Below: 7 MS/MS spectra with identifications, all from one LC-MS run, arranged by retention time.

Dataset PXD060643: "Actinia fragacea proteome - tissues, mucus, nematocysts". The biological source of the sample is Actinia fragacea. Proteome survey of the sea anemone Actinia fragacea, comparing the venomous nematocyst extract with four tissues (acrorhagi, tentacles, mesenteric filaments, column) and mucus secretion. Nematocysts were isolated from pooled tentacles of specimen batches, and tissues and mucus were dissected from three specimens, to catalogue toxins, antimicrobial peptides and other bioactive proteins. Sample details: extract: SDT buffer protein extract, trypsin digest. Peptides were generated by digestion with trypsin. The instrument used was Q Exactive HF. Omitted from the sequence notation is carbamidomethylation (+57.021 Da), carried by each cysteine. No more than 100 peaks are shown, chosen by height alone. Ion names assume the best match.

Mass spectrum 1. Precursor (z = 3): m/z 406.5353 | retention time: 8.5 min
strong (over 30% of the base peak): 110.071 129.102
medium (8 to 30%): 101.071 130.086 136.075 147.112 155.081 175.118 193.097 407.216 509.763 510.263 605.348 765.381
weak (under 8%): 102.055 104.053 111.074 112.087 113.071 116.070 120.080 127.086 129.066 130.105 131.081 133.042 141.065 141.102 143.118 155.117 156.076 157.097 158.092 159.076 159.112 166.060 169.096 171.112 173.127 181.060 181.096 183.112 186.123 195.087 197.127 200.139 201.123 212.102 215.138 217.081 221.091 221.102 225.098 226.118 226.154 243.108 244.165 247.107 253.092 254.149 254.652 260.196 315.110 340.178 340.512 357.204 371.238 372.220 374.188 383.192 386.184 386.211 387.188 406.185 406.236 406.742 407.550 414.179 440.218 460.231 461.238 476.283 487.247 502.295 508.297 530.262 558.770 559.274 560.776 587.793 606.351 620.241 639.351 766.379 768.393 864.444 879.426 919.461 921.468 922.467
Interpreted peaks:
mz,ion
147.112,y1 +K
260.196,y2 +L
502.295,y4 +NQ
639.351,y5 +H
768.393,y6 +E
530.262,y8++ +YQ
558.770,y9++ +G
159.076,b2 +TG
129.102,y1-H2O
130.086,y1-NH3
879.426,y7-NH3
440.218,y7-NH3++
141.065,b2-H2O
131.081,a2
101.071,imm(Q)
102.055,imm(E)
110.071,imm(H)
136.075,imm(Y)
111.074,imm(H) iso1
130.105,y1-H2O iso1
559.274,y9++ iso1
Matches: {"TGYQEHNQLK": "confident, 99%"}
Mods: none | Mass error: +0.3 ppm | Share of listed intensity explained: 42% | Residues whose order the peaks leave open: Y3-Q4, N7-Q8

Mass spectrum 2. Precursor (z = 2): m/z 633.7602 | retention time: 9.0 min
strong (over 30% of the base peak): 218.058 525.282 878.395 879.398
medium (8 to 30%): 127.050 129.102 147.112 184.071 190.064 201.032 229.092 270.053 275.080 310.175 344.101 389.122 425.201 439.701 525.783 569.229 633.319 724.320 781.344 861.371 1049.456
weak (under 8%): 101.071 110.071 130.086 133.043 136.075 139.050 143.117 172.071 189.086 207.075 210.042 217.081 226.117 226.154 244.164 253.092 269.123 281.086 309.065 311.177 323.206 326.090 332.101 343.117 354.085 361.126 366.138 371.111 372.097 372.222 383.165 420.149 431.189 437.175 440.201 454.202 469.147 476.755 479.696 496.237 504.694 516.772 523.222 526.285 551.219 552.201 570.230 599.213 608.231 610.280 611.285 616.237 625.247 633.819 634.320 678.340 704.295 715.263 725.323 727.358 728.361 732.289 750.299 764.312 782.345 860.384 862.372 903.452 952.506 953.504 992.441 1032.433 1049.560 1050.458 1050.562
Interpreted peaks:
mz,ion
147.112,y1 +K
310.175,y2 +Y
425.201,y3 +D
496.237,y4 +A
610.280,y5 +N
724.320,y6 +N
781.344,y7 +G
878.395,y8 +P
439.701,y8++
992.441,y9 +N
1049.456,y10 +G
218.058,b2 +GC
275.080,b3 +G
389.122,b4 +N
129.102,y1-H2O
130.086,y1-NH3
764.312,y7-NH3
860.384,y8-H2O
861.371,y8-NH3
431.189,y8-NH3++
1032.433,y10-NH3
371.111,b4-H2O
372.097,b4-NH3
469.147,b5-NH3
190.064,a2
361.126,a4
625.247,p-NH3++
172.071,int(GN)
229.092,int(NN)
269.123,int(GNP)
332.101,int(CGN)
383.165,int(NPGN)
454.202,int(PGNNA)
569.229,int(PGNNAD)
133.043,imm(C(cam))
136.075,imm(Y)
311.177,y2 iso1
440.201,y8++ iso1
570.230,int(PGNNAD) iso1
611.285,y5 iso1
725.323,y6 iso1
782.345,y7 iso1
862.372,y8-NH3 iso1
879.398,y8 iso1
1050.458,y10 iso1
Matches: {"GCGNPGNNADYK": "confident, 99%"}
Mods: only the fixed ones | Mass error: -2.9 ppm | Share of listed intensity explained: 62% | Residues whose order the peaks leave open: G1-C2

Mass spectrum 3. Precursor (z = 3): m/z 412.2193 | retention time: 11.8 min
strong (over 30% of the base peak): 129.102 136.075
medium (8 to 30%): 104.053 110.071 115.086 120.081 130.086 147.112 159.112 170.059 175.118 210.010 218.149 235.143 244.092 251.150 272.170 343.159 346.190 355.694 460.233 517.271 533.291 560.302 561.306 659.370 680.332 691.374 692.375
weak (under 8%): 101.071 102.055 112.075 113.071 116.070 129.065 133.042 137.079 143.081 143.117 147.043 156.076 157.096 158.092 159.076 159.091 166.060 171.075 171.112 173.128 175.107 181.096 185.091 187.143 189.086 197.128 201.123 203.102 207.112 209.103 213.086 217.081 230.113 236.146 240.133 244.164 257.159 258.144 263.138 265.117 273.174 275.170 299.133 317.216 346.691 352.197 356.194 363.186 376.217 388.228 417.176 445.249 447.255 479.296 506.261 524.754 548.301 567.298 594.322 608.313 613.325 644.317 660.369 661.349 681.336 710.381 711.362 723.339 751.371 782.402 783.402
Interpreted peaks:
mz,ion
147.112,y1 +K
275.170,y2 +Q
376.217,y3 +T
447.255,y4 +A
548.301,y5 +T
711.362,y6 +Y
782.402,y7 +A
460.233,y8++ +H
567.298,y10++ +TI
203.102,b2 +TT
129.102,y1-H2O
130.086,y1-NH3
257.159,y2-H2O
258.144,y2-NH3
185.091,b2-H2O
175.107,a2
352.197,int(TIH)
101.071,imm(Q)
110.071,imm(H)
136.075,imm(Y)
137.079,imm(Y) iso1
783.402,y7 iso1
Matches: {"TTIHAYTATQK": "confident, 99%"}
Mods: none | Mass error: +0.6 ppm | Share of listed intensity explained: 35% | Residues whose order the peaks leave open: none

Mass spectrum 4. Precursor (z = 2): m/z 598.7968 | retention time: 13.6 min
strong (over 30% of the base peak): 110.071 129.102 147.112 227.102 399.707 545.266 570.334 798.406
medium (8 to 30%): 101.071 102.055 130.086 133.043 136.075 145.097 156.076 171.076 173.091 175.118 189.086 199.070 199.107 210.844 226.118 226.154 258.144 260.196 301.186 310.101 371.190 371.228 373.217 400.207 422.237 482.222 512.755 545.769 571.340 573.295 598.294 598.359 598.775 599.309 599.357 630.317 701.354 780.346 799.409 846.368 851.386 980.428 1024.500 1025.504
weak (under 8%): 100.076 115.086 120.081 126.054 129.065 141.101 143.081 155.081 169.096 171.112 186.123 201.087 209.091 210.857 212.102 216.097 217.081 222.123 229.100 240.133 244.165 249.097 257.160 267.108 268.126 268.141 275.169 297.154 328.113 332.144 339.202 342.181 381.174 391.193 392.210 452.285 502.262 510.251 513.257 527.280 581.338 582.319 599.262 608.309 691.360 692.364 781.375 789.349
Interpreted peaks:
mz,ion
175.118,y1 +R
373.217,y3 +PT
502.262,y4 +E
573.295,y5 +A
701.354,y6 +Q
798.406,y7 +P
399.707,y7++
1024.500,y9 +PE
512.755,y9++
173.091,b2 +AT
781.375,y7-NH3
391.193,y7-NH3++
155.081,b2-H2O
381.174,b4-H2O
145.097,a2
297.154,int(PQA)
101.071,imm(Q)
102.055,imm(E)
400.207,y7++ iso1
513.257,y9++ iso1
799.409,y7 iso1
1025.504,y9 iso1
Matches: {"ATPEPQAEPTR": "confident, 99%"}
Mods: none | Mass error: -3.6 ppm | Share of listed intensity explained: 33% | Residues whose order the peaks leave open: A1-T2, P3-E4, P9-T10

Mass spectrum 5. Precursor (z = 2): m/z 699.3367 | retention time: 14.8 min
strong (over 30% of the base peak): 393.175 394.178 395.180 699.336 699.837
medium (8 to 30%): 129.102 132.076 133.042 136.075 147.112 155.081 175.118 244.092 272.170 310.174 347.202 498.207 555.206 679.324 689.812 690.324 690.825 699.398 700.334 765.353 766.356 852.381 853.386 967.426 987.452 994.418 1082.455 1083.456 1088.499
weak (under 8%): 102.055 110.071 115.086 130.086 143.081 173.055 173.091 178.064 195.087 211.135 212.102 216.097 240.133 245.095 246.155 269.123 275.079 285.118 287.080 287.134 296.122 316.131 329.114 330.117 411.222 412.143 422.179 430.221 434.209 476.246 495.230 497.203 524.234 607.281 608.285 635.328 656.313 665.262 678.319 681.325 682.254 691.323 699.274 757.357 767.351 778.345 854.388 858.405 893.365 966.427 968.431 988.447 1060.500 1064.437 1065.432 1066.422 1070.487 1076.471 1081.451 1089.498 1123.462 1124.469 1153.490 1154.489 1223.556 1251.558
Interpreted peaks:
mz,ion
147.112,y1 +K
310.174,y2 +Y
411.222,y3 +T
430.221,b3 +RIC
656.313,b5 +PE
757.357,b6 +T
858.405,b7 +T
987.452,b8 +E
1088.499,b9 +T
1251.558,b10 +Y
129.102,y1-H2O
130.086,y1-NH3
853.386,y7-H2O
1223.556,y10-H2O
1070.487,b9-H2O
1060.500,a9
690.324,p-H2O++
699.336,p++
102.055,imm(E)
133.042,imm(C(cam))
136.075,imm(Y)
690.825,p-H2O++ iso1
691.323,p-H2O++ iso2
699.837,p++ iso1
700.334,p++ iso2
854.388,y7-H2O iso1
988.447,b8 iso1
1089.498,b9 iso1
Matches: {"RICPETTETYK": "confident, 99%"}
Mods: only the fixed ones | Mass error: -4.9 ppm | Share of listed intensity explained: 37% | Residues whose order the peaks leave open: R1-C3, P4-E5

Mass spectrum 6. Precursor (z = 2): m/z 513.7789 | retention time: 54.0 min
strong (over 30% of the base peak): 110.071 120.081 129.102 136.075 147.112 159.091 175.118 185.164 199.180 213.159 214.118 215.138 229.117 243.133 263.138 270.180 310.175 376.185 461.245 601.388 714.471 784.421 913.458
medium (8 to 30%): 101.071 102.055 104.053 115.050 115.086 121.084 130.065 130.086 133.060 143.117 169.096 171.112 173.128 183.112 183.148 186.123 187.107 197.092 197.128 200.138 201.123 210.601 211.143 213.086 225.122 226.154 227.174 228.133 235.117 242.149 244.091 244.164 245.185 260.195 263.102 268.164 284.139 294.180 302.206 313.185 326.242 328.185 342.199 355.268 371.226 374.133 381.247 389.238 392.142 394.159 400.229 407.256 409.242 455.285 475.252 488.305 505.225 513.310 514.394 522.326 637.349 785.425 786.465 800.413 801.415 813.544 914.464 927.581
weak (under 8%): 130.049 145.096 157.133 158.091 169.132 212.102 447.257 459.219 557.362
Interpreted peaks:
mz,ion
147.112,y1 +K
310.175,y2 +Y
409.242,y3 +V
522.326,y4 +L
637.349,y5 +D
784.421,y6 +F
913.458,y7 +E
243.133,b2 +IE
505.225,b4 +FD
129.102,y1-H2O
130.086,y1-NH3
225.122,b2-H2O
215.138,a2
328.185,int(DLV)
374.133,int(EFD-H2O)
376.185,int(FDL)
392.142,int(EFD)
475.252,int(FDLV)
102.055,imm(E)
120.081,imm(F)
136.075,imm(Y)
121.084,imm(F) iso1
785.425,y6 iso1
914.464,y7 iso1
Matches: {"IEFDLVYK": "confident, 99%"}
Mods: none | Mass error: -0.1 ppm | Share of listed intensity explained: 35% | Residues whose order the peaks leave open: none

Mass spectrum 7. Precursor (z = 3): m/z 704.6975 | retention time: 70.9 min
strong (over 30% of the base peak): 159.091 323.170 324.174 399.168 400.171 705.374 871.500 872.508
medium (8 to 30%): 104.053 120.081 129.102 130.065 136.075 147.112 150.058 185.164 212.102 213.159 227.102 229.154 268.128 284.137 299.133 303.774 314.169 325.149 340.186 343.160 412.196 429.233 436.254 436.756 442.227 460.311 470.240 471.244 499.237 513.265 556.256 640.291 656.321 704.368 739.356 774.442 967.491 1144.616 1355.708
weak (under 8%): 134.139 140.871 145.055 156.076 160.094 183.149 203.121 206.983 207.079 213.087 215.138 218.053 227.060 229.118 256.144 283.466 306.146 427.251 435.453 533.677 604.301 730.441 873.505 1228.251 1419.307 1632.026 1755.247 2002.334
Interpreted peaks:
mz,ion
147.112,y1 +K
460.311,y4 +LSL
774.442,y6 +WQ
871.500,y7 +P
436.254,y7++
1144.616,y9 +SW
1355.708,y11 +PN
213.159,b2 +IV
656.321,b7
129.102,y1-H2O
427.251,y7-H2O++
739.356,b8-H2O
185.164,a2
299.133,int(PNS)
343.160,int(VGGE)
412.196,int(PWQ)
159.091,imm(W)
160.094,imm(W) iso1
436.756,y7++ iso1
872.508,y7 iso1
873.505,y7 iso2
Matches: {"IVGGEQ[Deamidated]ATPNSWPWQLSLK": "probable, 90%"}
Mods: deamidation on Q6 | Mass error: +0.9 ppm | Share of listed intensity explained: 39% | Residues whose order the peaks leave open: I1-V2, G3-A7, P9-N10, S11-W12, W14-Q15, L16-L18